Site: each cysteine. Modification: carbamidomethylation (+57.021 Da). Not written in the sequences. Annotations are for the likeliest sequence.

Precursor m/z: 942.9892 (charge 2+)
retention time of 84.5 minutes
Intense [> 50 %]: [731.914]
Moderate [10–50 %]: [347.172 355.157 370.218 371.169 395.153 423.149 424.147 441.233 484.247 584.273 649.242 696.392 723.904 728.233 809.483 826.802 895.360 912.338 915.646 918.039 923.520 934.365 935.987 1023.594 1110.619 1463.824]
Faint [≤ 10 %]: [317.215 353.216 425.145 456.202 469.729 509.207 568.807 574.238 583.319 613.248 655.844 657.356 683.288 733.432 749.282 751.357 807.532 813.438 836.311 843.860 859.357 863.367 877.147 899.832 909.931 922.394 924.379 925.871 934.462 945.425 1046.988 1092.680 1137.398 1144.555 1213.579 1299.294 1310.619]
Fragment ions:
371.17 y3 +SQH
484.25 y4 +L
583.32 y5 +V
696.39 y6 +I
809.48 y7 +L
923.52 y8 +N
731.91 y13++
813.44 y14++ +Y
423.15 b4
649.24 b6 +PE
863.37 b8 +TL
395.15 a4
934.46 p-NH3++
441.23 PETL internal
Leading candidate: DSGYPETLVNLIVLSQH
Est. probability: 0.99
Chemical formula: C84H133N21O28 | Monoisotopic mass: 1883.9629 Da | Share of listed intensity explained: 41% | Bonds covered: 10 of 16 | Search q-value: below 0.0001 | Source protein: Coatomer subunit epsilon (COPE, O14579) | Residues: 246-262 | Protein's organism: Homo sapiens | Measured neutral mass: 1883.964 Da | Peptide ends: one end was not made by the enzyme | Order taken from the database: D1-G3, P5-E6, T7-L8, S15-H17

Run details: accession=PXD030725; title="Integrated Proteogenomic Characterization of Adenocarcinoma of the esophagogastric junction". The material is from Homo sapiens. Conditions of this sample: material: esophagogastric junction tissue. Protein digestion was performed with trypsin. Acquisition instrument: autoflex.